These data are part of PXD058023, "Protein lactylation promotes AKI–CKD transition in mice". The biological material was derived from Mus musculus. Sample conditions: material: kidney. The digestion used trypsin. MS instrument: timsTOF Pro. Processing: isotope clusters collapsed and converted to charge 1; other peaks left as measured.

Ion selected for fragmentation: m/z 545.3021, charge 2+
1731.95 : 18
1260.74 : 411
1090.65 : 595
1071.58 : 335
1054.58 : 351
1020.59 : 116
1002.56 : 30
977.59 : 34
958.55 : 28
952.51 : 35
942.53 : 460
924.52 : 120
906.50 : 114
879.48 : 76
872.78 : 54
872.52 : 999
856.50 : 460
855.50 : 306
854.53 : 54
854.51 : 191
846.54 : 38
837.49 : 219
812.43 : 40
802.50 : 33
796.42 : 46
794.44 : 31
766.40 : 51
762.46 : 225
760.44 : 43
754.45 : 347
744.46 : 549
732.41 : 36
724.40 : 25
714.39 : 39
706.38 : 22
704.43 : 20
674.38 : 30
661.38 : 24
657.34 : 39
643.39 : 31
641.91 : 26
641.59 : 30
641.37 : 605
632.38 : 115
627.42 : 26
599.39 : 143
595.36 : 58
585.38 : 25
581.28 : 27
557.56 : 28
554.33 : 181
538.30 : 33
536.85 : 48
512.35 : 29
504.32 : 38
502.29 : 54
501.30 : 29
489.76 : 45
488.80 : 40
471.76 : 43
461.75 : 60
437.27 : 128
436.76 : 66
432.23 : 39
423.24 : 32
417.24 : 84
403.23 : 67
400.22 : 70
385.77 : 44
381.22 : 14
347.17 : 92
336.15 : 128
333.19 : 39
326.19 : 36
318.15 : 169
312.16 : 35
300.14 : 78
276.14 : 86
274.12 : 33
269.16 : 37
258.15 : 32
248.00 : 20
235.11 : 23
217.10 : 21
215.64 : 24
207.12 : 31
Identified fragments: 269.16 (y2), 554.33 (y4), 641.37 (y5), 754.45 (y6), 855.50 (y7), 942.53 (y8), 471.76 (y8++), 235.11 (b2), 336.15 (b3), 837.49 (y7-H2O), 924.52 (y8-H2O), 318.15 (b3-H2O), 732.41 (b6-H2O), 207.12 (a2)
Proposed peptide: FSTLSK(hib)AHL 90%
Mods: hydroxyisobutyrylation on K6
Molecular formula: C50H80N12O15
Error: +2.8 ppm
Share of listed intensity explained: 28%
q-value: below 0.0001
Stretches of unproven order: K6-A7, H8-L9